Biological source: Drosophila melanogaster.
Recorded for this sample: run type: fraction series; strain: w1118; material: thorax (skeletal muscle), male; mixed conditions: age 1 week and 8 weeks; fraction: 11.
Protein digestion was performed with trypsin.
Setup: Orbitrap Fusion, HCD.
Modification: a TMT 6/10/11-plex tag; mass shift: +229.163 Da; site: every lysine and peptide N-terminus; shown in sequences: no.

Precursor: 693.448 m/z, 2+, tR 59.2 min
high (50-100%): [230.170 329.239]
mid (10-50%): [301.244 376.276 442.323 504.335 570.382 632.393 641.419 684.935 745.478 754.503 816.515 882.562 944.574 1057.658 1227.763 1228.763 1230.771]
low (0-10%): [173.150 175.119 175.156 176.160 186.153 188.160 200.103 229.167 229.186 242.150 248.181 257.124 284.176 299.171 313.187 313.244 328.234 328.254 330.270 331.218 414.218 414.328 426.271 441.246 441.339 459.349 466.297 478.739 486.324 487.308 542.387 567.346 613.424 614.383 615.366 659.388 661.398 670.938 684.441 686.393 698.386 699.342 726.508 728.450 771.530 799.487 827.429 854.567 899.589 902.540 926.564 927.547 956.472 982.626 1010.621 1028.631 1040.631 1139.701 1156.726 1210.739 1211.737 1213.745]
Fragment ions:
y1 +K 376.276
y2 +Q 504.335
y3 +Q 632.393
y4 +L 745.478
y5 +A 816.515
y6 +Q 944.574
y7 +I 1057.658
b1 +V 329.239
b2 +I 442.323
b3 +Q 570.382
b4 +A 641.419
b5 +L 754.503
b6 +Q 882.562
b7 +Q 1010.621
y2-H2O 486.324
y2-NH3 487.308
y3-H2O 614.383
y3-NH3 615.366
y4-NH3 728.450
y5-NH3 799.487
y6-NH3 927.547
y7-NH3 1040.631
a1 301.244
a2 414.328
a3 542.387
a4 613.424
a5 726.508
a6 854.567
a7 982.626
parent-H2O++ 684.441
parent-NH3++ 684.935
internal-QA 200.103
internal-IQ 242.150
internal-QQ 257.124
internal-IQA 313.187
internal-IQAL 426.271
internal-QALQ 441.246
cleaved tag 230.170
Likeliest peptide: VIQALQQK, firm
PTMs: only the fixed ones
Calculated mass: 1384.8808 Da
Explained intensity: 80%
Cleavages seen: 7 of 7
Neutral mass: 1384.881 Da
Order not fixed by the main ion series: none